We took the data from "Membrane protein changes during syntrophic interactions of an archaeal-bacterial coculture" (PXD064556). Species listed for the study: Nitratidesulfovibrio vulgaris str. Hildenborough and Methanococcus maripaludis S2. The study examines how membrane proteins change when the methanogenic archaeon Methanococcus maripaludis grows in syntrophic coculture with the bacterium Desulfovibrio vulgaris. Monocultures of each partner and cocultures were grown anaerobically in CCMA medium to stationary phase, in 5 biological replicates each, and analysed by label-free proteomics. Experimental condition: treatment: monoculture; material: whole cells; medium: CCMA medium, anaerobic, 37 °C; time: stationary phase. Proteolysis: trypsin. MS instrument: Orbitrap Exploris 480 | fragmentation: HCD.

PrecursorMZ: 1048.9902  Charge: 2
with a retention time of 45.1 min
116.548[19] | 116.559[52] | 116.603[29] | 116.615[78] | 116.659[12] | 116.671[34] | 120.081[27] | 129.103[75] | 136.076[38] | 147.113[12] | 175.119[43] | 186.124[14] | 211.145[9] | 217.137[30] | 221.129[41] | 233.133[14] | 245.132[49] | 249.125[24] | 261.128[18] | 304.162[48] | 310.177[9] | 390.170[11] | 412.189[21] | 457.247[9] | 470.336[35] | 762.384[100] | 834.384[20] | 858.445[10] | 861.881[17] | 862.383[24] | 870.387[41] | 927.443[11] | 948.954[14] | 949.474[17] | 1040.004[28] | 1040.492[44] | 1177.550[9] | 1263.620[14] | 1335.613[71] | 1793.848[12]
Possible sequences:
1) MLIPGLDGAIMEMNVGEER plus a sodium ion in place of a proton (+21.982 Da), site not determined, 40%
Peak annotations:
116.548[19] <?> | 116.559[52] <?> | 116.603[29] <?> | 116.615[78] <?> | 116.659[12] <?> | 116.671[34] <?> | 120.081[27] <?> | 129.103[75] <?> | 136.076[38] <?> | 147.113[12] <?> | 175.119[43] <y1> | 186.124[14] <?> | 211.145[9] <IP internal> | 217.137[30] <a2> | 221.129[41] <?> | 233.133[14] <?> | 245.132[49] <b2> | 249.125[24] <?> | 261.128[18] <?> | 304.162[48] <y2> | 310.177[9] <?> | 390.170[11] <?> | 412.189[21] <?> | 457.247[9] <?> | 470.336[35] <?> | 762.384[100] <b7> | 834.384[20] <y7> | 858.445[10] <?> | 861.881[17] <y16-NH3++> | 862.383[24] <y16-NH3++ M+1> | 870.387[41] <y16++> | 927.443[11] <?> | 948.954[14] <?> | 949.474[17] <?> | 1040.004[28] <precursor-H2O++> | 1040.492[44] <precursor-NH3++> | 1177.550[9] <?> | 1263.620[14] <b12> | 1335.613[71] <y12> | 1793.848[12] <b17>